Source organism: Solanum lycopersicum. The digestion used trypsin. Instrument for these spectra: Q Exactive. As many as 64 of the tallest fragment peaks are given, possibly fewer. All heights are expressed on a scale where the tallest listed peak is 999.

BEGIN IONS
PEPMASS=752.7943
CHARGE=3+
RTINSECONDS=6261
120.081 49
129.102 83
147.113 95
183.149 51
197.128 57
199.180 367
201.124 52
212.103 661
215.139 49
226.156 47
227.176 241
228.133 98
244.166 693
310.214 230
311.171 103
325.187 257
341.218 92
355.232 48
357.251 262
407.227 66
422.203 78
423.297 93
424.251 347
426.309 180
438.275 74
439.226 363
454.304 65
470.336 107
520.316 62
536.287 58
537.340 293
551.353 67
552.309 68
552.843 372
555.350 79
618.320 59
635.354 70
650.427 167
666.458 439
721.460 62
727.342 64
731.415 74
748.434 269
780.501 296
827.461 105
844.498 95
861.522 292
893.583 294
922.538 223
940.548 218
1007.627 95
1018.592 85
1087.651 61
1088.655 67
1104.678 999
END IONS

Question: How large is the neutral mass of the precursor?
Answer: A neutral mass of 2255.361 Da follows from (m/z − 1.00728) × 3.

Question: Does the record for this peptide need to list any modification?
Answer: No modification to report.

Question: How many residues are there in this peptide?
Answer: The peptide is 23 residues long.

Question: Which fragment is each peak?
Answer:
ion	m/z
y1-H2O	129.102
y1	147.113
PV internal	197.128
a2	199.180
VT internal	201.124
PN internal	212.103
TI internal	215.139
y2-H2O	226.156
b2	227.176
NI internal	228.133
y2	244.166
VLP internal	310.214
NPV internal	311.171
LPN internal	325.187
LAGV internal	341.218
b4	355.232
y3	357.251
PVLL internal	423.297
a5	426.309
LPNI internal	438.275
b5	454.304
y4	470.336
PNINP internal	536.287
b6-H2O	537.340
y10^2+	552.843
b6	555.350
PNINPV internal	635.354
b7-H2O	650.427
y6	666.458
b8-H2O	721.460
y7	780.501
y8	893.583
b11-H2O	922.538
b11	940.548
y9	1007.627
y10-NH3	1087.651
y10-NH3 13C	1088.655
y10	1104.678

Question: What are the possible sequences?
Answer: LLAGVTIASGGVLPNINPVLLPK
Posterior probability: 99%

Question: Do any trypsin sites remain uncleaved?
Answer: No, none.

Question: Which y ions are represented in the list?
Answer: y1, y2, y3, y4, y6, y7, y8, y9 and y10.